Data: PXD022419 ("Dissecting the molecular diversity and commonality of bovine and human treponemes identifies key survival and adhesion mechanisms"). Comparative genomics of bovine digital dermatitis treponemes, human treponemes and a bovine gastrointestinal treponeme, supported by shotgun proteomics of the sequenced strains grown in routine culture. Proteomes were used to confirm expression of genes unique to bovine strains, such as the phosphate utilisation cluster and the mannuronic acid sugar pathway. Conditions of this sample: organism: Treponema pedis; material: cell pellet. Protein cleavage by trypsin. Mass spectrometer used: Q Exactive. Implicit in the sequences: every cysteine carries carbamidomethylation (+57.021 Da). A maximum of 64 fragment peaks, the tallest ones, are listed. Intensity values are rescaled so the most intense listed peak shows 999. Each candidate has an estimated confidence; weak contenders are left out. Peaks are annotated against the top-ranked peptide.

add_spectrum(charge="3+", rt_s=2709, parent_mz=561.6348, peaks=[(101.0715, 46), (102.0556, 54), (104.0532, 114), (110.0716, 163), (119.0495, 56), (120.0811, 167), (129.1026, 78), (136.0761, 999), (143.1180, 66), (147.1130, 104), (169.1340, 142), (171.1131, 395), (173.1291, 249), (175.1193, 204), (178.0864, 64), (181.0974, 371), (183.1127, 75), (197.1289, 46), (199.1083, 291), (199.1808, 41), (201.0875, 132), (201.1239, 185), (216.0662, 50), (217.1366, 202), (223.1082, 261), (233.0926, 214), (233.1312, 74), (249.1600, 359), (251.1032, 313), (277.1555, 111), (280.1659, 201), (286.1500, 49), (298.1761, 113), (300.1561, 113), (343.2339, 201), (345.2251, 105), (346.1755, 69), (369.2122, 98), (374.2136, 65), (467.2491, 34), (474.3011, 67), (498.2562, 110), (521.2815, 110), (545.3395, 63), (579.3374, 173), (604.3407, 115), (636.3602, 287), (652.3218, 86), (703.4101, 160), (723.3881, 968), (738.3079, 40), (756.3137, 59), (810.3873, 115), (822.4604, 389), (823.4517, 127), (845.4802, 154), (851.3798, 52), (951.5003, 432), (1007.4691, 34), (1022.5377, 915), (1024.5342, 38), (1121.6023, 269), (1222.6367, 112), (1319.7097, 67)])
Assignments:
175.12: y1 +R
345.23: y3 +GL
579.34: y5 +PH
636.36: y6 +G
723.39: y7 +S
822.46: y8 +V
951.50: y9 +E
1022.54: y10 +A
1121.60: y11 +V
1319.71: y13 +PT
251.10: b2 +YS
233.13: y4-17^2
467.25: y9-18^2
233.09: b2-18
346.18: b3-18
223.11: a2
143.12: int. VA-28
171.11: int. VA
173.13: int. SL-28
181.10: int. PT-18
183.11: int. SL-18
199.11: int. PT
201.09: int. AE
201.12: int. SL
280.17: int. SLP-18
298.18: int. SLP
300.16: int. VAE
369.21: int. PTVA
498.26: int. PTVAE
102.06: imm(E)
110.07: imm(H)
136.08: imm(Y)
Rank 1: YSLPTVAEVSGPHGLR (prob. 0.99)
PTMs: none
Formula: C75H119N21O23
Precursor error: +2.3 ppm
Bond coverage: 11 of 15
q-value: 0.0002
Protein: Glutamate mutase (mutL2, S5ZZA6)
Location: 298-313
Neutral mass: 1681.883 Da
Order taken from the database: Y1-S2, P4-T5, P12-H13, G14-L15